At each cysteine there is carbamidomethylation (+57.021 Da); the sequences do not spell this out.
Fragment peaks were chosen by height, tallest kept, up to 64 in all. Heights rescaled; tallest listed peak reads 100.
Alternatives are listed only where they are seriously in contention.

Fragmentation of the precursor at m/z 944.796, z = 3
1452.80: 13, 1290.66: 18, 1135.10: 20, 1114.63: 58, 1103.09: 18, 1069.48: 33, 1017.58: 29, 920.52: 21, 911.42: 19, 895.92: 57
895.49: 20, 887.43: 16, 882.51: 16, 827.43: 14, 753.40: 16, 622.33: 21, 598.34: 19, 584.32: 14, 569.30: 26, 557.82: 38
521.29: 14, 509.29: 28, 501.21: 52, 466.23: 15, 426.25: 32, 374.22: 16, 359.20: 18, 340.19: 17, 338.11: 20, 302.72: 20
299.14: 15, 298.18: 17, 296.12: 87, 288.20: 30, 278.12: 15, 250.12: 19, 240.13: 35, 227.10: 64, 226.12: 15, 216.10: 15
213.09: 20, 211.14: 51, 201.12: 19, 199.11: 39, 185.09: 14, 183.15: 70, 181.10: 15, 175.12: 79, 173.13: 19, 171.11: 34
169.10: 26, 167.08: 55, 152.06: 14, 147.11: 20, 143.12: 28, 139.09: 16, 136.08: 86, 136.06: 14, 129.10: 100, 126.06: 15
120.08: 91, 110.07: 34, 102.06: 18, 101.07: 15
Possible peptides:
* AVS[Phospho]PEPLLYEHGPM[Oxidation]TPPPTTVSFIR [90%]
Modifications: phosphorylation on S3 and oxidation on M14
Chemical formula: C126H195N30O40PS
Explained intensity: 39%
Backbone bonds with an ion: 10 of 24
Protein match: Uncharacterized protein (NCU01910, Q7SH96)
Location: 1568-1592
Neutral mass: 2831.366 Da
Residues whose order the peaks leave open: A1-V2, P4-E5, P6-L8, Y9-E10, H11-T15, P18-F23
Interpreted peaks: 175.12 -> y1 | 288.20 -> y2 | 920.52 -> y8 | 1017.58 -> y9 | 509.29 -> y9²⁺ | 1114.63 -> y10 | 557.82 -> y10²⁺ | 827.43 -> y15²⁺ | 1135.10 -> y20²⁺ | 171.11 -> b2 | 338.11 -> b3 | 887.43 -> b8 | 1452.80 -> y14-CH4SO | 1103.09 -> y20-CH4SO²⁺ | 240.13 -> b3-H3PO4 | 466.23 -> b5-H3PO4 | 143.12 -> a2 | 340.19 -> internal EPL | 753.40 -> internal PLLYEH | 102.06 -> imm(E) | 110.07 -> imm(H) | 120.08 -> imm(F) | 136.08 -> imm(Y)

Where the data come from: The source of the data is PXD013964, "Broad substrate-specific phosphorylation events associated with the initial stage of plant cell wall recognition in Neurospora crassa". Taxonomy: Neurospora crassa. Experimental condition: strain: FGSC 2489; genotype: wild type; medium: Vogel's salts, pre-grown on 2% sucrose; treatment: glucomannodextrins; dose: 2 mM; time: 2 minute; extract: IMAC phosphopeptide enrichment. Protein cleavage by trypsin. Instrument | Q Exactive.